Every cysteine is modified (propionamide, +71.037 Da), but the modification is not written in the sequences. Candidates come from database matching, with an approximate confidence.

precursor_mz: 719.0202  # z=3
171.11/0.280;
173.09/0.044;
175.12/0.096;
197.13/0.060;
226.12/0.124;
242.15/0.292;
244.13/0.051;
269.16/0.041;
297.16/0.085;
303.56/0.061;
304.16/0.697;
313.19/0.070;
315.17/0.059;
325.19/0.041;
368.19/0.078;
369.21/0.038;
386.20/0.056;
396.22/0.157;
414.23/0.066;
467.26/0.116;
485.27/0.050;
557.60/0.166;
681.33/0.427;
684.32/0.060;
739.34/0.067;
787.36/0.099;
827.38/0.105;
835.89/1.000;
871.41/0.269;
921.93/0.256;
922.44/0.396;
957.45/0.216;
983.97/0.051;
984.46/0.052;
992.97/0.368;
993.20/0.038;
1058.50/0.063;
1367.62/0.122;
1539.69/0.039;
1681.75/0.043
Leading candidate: AVAATAPPDAPNREEVFDER (confidence 0.90)
Mods: none; Elemental formula: C92H143N27O33; Precursor mass error: +2.1 ppm; Share of listed intensity explained: 83%; Backbone bonds with an ion: 9 of 19; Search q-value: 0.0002; Protein match: Vinculin (VCL, A0ABI0NNT6); Position in protein: 610-629; Neutral mass: 2154.039 Da; Cleavage: one end was not made by the enzyme
Labelled peaks: b2+ = 171.11, int. AT = 173.09, y1+ = 175.12, int. AAT-H2O = 226.12, b3+ = 242.15, int. AAT = 244.13, y2+ = 304.16, b4+ = 313.19, int. AATA = 315.17, b5-H2O+ = 396.22, b5+ = 414.23, b6-H2O+ = 467.26, b6+ = 485.27, y11++ = 681.33, y13++ = 787.36, y14-NH3++ = 827.38, y14++ = 835.89, y15++ = 871.41, y16++ = 921.93, y16++ iso1 = 922.44, y17++ = 957.45, y18-H2O++ = 983.97, y18-NH3++ = 984.46, y18++ = 992.97

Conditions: Taxonomy: Bos taurus. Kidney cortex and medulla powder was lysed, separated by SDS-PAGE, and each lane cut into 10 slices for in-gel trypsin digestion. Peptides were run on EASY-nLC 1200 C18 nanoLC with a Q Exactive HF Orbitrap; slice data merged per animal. Experimental condition: strain: German Holstein; material: kidney cortex and medulla; medium: total mixed ration, 15% crude protein. Protein cleavage by trypsin. Spectra from Q Exactive HF.